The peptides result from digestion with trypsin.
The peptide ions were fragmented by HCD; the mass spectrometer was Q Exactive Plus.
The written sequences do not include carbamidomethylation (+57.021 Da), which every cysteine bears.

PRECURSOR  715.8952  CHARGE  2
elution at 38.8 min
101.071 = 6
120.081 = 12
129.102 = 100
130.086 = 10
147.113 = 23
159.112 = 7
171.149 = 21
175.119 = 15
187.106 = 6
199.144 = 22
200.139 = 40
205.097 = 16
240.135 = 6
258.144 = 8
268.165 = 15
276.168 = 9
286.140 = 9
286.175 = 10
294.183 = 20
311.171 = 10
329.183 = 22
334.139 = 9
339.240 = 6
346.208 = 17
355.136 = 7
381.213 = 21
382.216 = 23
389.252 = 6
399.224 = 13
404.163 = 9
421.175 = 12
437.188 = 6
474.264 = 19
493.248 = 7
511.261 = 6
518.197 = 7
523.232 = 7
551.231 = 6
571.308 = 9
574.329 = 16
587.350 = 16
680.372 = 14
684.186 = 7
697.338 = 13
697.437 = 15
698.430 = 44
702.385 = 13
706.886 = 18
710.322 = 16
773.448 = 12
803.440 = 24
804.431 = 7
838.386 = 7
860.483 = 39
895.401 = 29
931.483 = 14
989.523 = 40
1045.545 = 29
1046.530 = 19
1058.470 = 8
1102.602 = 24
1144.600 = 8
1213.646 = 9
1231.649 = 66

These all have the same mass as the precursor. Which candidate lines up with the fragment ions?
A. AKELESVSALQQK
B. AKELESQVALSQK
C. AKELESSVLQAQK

AKELESSVLQAQK (C).

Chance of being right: 0.99
Labelled peaks:
101.071 → imm(Q)
129.102 → y1-H2O
130.086 → y1-NH3
147.113 → y1
200.139 → b2
258.144 → y2-NH3
311.171 → b3-H2O
329.183 → b3
346.208 → y3
474.264 → y4
571.308 → b5
587.350 → y5
680.372 → y12++
706.886 → precursor-H2O++
773.448 → y7
860.483 → y8
989.523 → y9
1102.602 → y10
1213.646 → y11-H2O
1231.649 → y11